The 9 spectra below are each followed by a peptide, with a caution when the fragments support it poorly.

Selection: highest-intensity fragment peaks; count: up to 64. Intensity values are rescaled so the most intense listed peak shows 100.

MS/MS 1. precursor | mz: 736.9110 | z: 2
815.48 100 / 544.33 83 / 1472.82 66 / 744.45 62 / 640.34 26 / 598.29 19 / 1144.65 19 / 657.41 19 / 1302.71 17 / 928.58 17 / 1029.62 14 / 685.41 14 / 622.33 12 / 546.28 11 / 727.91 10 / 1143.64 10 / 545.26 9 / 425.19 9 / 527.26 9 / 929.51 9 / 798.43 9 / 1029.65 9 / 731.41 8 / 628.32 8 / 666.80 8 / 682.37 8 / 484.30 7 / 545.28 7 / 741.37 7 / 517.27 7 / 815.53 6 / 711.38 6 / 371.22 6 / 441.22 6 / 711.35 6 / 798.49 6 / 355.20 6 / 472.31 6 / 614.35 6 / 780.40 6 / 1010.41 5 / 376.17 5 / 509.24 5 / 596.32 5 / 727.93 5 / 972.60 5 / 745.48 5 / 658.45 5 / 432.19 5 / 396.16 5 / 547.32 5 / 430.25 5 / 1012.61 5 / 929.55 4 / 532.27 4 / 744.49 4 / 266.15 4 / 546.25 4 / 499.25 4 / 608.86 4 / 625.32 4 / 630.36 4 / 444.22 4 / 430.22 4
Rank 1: GLSADTIASLPSK[Carbamidomethyl]R [likely, 70%] / none of these [long shot, 30%]
Identified fragments:
  815.48 y7
  544.33 y4
  1472.82 precursor
  744.45 y6
  640.34 b7-H2O
  1144.65 y10
  657.41 y5
  1302.71 y12
  928.58 y8
  1029.62 y9
  727.91 precursor-H2O^2
  545.26 b6
  527.26 b6-H2O
  929.51 b10
  517.27 a6
  711.38 b8-H2O
  430.25 y3-NH3
  444.22 b5

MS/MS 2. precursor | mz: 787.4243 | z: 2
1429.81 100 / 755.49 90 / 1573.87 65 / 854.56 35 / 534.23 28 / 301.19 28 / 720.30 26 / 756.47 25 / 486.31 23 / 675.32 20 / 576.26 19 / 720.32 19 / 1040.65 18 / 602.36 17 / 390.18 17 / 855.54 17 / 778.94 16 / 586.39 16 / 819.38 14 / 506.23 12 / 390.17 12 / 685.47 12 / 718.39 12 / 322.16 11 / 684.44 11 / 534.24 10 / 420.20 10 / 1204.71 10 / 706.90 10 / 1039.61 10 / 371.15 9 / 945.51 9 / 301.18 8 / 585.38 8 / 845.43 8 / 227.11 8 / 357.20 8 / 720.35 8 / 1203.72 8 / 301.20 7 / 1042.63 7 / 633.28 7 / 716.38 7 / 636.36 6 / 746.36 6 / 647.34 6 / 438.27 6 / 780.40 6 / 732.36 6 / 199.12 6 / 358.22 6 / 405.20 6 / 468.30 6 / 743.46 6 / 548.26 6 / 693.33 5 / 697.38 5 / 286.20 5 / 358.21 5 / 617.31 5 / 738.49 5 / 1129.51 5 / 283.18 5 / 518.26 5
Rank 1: GSPEYWVAVVK[Carbamidomethyl]PGK [likely, 75%] / none of these [long shot, 25%]
Identified fragments:
  1429.81 y12
  755.49 y7
  854.56 y8
  534.23 b5
  720.30 b6
  486.31 y4
  675.32 internal PEYWV
  1040.65 y9
  602.36 y10^2
  819.38 b7
  506.23 a5
  390.17 internal PEY
  684.44 y6
  1204.71 y10 iso1
  371.15 b4
  301.18 y3
  585.38 y5
  1203.72 y10
  746.36 internal PEYWVA
  468.30 y4-H2O

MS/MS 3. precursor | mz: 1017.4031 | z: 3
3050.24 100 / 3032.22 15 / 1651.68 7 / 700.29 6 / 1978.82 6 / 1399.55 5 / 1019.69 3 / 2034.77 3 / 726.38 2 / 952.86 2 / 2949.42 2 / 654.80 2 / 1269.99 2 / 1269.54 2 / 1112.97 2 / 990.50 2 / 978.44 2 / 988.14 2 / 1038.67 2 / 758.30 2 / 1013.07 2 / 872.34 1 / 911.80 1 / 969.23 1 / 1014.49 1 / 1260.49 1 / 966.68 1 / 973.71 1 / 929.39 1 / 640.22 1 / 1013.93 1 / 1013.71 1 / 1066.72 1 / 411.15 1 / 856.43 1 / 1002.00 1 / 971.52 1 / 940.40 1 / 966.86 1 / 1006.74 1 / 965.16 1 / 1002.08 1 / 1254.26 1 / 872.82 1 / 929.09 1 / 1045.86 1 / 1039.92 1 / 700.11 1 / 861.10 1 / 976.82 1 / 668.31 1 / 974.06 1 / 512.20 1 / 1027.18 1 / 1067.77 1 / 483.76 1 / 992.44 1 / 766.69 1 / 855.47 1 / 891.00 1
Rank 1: KAGGSDPLEEYC[Carbamidomethyl]NDN[Deamidated]PETDEC[Carbamidomethyl]RTYDN [toss-up, 40%] / KAGGSDPLEEYC[Carbamidomethyl]N[Deamidated]DNPETDEC[Carbamidomethyl]RTYDN [long shot, 20%] / none of these [toss-up, 40%]
Identified fragments (top candidate):
  1651.68 b15
  700.29 y11^2
  1978.82 b18
  1399.55 y11
  726.38 b8
  1269.99 b22^2
  872.34 y14^2
  411.15 y3
  668.31 y5
  512.20 y4

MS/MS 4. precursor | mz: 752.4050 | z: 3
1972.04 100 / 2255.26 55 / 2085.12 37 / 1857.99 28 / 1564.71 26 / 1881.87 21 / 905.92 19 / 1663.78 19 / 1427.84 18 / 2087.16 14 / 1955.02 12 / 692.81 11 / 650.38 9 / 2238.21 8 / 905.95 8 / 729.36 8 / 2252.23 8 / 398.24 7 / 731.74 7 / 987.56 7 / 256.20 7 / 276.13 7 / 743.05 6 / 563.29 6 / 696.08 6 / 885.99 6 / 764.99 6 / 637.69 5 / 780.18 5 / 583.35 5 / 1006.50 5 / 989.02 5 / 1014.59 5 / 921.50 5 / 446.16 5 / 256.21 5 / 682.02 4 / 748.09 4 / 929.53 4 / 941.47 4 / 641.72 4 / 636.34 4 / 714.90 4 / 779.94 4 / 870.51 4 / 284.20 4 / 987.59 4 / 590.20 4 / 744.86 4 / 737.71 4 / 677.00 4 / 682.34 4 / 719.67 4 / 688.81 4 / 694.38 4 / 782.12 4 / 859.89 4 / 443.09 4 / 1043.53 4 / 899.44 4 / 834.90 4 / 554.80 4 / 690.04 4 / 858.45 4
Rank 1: [Carbamidomethyl]-IINSDEVQSVVNPIKDGSKR [long shot, 35%] / none of these [likely, 65%]
Identified fragments:
  1972.04 y18
  2085.12 y19
  1857.99 y17
  1955.02 y18-NH3
  650.38 y12^2
  398.24 b3
  256.20 a2
  885.99 y16^2
  1014.59 y9
  446.16 internal NSDE
  284.20 b2

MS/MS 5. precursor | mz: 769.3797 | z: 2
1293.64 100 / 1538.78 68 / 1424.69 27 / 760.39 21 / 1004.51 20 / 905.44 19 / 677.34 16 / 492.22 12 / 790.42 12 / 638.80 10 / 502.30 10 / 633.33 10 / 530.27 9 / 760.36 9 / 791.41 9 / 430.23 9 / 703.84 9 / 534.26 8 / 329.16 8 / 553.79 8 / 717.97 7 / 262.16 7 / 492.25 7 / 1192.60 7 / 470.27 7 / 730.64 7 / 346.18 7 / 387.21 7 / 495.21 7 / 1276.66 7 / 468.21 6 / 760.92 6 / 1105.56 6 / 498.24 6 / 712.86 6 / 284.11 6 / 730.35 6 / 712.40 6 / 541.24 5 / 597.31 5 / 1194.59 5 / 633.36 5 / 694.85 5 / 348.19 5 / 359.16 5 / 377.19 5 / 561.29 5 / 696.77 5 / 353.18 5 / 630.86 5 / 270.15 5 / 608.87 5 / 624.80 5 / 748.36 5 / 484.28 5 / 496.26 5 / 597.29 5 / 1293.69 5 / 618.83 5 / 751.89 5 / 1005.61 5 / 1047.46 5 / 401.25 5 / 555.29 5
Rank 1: IMTSTVDIK[Carbamidomethyl]DDSR [toss-up, 50%] / IMTSTVDIKD[Carbamidomethyl]DSR [long shot, 15%] / none of these [long shot, 35%]
Identified fragments (top candidate):
  1293.64 y11
  1424.69 y12
  760.39 precursor-H2O^2
  1004.51 y8
  905.44 y7
  677.34 y5
  790.42 y6
  638.80 y11-NH3^2
  633.33 b6
  703.84 y12-H2O^2
  534.26 b5
  262.16 y2
  1192.60 y10
  346.18 b3
  1105.56 y9
  712.86 y12^2
  730.35 b7-H2O
  377.19 y3
  748.36 b7

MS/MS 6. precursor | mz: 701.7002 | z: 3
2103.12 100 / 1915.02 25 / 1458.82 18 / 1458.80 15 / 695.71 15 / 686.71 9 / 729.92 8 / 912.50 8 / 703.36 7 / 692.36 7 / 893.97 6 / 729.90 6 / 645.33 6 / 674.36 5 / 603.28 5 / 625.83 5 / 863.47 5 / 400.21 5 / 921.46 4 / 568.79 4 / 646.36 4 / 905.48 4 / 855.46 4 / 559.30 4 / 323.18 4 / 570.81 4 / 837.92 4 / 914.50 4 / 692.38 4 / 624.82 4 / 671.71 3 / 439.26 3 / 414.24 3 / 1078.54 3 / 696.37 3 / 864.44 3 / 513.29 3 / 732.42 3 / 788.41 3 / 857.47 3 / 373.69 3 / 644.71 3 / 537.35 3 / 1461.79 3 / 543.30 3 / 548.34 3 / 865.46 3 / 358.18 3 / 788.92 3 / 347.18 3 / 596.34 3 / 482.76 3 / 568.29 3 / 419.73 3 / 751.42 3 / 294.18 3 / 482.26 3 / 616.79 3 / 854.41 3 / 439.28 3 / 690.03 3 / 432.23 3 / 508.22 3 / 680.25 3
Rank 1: STKDNVPLIDVTQH[Carbamidomethyl]GFFK [long shot, 30%] / STKDNVPLID[Carbamidomethyl]VTQHGFFK [long shot, 5%] / none of these [likely, 65%]
Identified fragments (top candidate):
  2103.12 precursor
  1915.02 y16
  1458.80 y12
  695.71 precursor-H2O^3
  692.36 y5
  893.97 y15^2
  729.90 y12^2
  645.33 b6
  921.46 y7
  905.48 b16^2
  855.46 b8
  624.82 y10^2
  439.26 internal PLID
  568.29 y9^2
  419.73 b8-NH3^2
  294.18 y2

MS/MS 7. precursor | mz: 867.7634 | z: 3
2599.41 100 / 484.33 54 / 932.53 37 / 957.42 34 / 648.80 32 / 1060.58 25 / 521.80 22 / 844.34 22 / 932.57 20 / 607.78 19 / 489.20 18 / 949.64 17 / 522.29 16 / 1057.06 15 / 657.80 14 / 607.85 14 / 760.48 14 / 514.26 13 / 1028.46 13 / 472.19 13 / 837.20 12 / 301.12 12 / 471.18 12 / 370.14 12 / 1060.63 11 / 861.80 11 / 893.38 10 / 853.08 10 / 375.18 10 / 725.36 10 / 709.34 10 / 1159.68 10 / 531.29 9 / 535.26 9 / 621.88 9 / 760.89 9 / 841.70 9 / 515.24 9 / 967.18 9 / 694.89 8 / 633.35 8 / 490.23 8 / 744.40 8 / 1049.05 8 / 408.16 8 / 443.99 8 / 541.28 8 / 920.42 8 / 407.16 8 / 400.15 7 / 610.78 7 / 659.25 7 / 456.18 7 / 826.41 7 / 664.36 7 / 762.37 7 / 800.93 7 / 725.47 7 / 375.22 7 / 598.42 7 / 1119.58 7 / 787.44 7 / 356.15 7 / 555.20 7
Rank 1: [Carbamidomethyl]-AGDSTPEELANATQVQGDYLPIVR [long shot, 35%] / none of these [likely, 65%]
Identified fragments:
  484.33 y4
  932.53 y8
  957.42 b9
  1060.58 y9
  521.80 y9-H2O^2
  844.34 b8
  489.20 b5
  522.29 y9-NH3^2
  1057.06 y19^2
  760.48 y6
  1028.46 b10
  301.12 b3
  471.18 b5-H2O
  370.14 b4-H2O
  1159.68 y10
  694.89 y12^2
  787.44 y14^2
  356.15 internal PEE

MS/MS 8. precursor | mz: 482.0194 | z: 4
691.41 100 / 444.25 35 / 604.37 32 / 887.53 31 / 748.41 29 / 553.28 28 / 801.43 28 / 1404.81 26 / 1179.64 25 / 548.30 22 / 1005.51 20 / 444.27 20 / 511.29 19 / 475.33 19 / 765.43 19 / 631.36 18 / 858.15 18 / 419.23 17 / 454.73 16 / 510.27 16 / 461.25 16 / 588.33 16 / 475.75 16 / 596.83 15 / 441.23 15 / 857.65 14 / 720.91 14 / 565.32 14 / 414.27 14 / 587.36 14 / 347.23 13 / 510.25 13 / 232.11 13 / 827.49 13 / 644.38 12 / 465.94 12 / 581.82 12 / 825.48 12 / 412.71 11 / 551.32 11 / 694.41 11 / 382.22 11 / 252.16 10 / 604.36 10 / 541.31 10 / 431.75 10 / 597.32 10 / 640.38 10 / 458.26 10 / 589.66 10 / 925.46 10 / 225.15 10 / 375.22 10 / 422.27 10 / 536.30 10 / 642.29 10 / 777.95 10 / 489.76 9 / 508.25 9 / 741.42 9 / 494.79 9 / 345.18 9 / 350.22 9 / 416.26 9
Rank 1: LC[Carbamidomethyl]VLHEK[Carbamidomethyl]TPVSEKVTK [long shot, 30%] / [Carbamidomethyl]-LC[Carbamidomethyl]VLHEKTPVSEKVTK [long shot, 30%] / LC[Carbamidomethyl]VLH[Carbamidomethyl]EKTPVSEKVTK [long shot, 10%] / none of these [long shot, 30%]
Identified fragments (top candidate):
  691.41 y6
  444.25 internal VSEK
  604.37 y5
  887.53 y8
  553.28 internal HEK[Carbamidomethyl]T
  444.27 y8^2
  475.33 y4
  441.23 b11^3
  587.36 y10^2
  347.23 y3
  551.32 y14^3
  541.31 internal PVSEK
  640.38 internal PVSEKV
  494.79 y9^2
  345.18 internal SEK

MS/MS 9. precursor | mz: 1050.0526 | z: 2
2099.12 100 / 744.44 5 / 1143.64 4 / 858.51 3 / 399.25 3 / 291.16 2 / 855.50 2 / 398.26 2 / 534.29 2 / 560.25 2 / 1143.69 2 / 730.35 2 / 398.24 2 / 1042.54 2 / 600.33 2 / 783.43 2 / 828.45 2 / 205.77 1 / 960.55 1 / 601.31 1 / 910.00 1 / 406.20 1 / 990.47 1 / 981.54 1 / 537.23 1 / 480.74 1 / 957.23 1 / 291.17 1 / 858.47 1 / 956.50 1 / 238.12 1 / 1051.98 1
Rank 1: [Carbamidomethyl]-IINSDEVQSVVNPIKDGSK [long shot, 35%] / none of these [likely, 65%]
Identified fragments:
  1143.64 y11
  291.16 y3
  534.29 y5
  398.24 b3
  406.20 y4
  858.47 y8
  956.50 y18-NH3^2

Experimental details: Taxonomy: Arabidopsis thaliana. The digest was prepared with trypsin. Peptides were fragmented with CID and the spectra were recorded on timsTOF Pro.